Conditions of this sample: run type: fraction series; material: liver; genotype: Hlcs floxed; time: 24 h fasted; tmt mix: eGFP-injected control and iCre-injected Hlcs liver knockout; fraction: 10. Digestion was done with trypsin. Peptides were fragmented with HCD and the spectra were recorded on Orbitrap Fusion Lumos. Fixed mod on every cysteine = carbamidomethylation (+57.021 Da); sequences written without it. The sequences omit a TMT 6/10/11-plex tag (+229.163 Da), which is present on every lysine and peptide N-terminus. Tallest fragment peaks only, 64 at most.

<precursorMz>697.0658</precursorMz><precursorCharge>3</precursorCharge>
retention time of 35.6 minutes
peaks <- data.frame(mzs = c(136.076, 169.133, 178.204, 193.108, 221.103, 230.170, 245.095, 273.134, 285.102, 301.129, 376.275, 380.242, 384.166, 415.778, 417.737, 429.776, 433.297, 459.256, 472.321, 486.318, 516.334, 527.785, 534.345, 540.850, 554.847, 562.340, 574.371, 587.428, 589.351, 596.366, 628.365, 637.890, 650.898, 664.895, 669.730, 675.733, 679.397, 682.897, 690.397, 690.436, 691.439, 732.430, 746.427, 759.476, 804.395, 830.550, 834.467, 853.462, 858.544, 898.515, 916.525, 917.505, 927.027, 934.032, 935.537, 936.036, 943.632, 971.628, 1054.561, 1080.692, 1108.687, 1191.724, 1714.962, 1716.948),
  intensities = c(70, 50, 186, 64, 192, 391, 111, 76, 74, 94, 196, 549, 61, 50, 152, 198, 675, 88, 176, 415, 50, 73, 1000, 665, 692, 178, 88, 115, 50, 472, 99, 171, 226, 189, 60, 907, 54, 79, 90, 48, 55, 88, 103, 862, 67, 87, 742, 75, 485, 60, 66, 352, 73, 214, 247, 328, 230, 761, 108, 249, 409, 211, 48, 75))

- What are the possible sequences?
  KGDVLHM[Oxidation]HYTGK - secure

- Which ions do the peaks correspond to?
  376.275	y(1)
433.297	y(2)
534.345	y(3)
834.467	y(5)
417.737	y(5)^2
587.428	b(1)
759.476	b(3)
380.242	b(3)^2
858.544	b(4)
429.776	b(4)^2
971.628	b(5)
486.318	b(5)^2
1108.687	b(6)
554.847	b(6)^2
628.365	b(7)^2
516.334	y(3)-H2O
679.397	y(4)-H2O
917.505	y(6)-CH4SO
1054.561	y(7)-CH4SO
1191.724	b(7)-CH4SO
830.550	a(4)
943.632	a(5)
1080.692	a(6)
675.733	precursor-CH4SO^3
273.134	int. HY-CO
285.102	int. HM[Oxidation]
301.129	int. HY
136.076	imm Y
230.170	whole tag

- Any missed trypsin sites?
  1 missed: after K1.

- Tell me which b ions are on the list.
  b1, b3, b4, b5, b6 and b7.

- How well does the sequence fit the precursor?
  Calculated m/z: 697.0659; error: -0.1 ppm.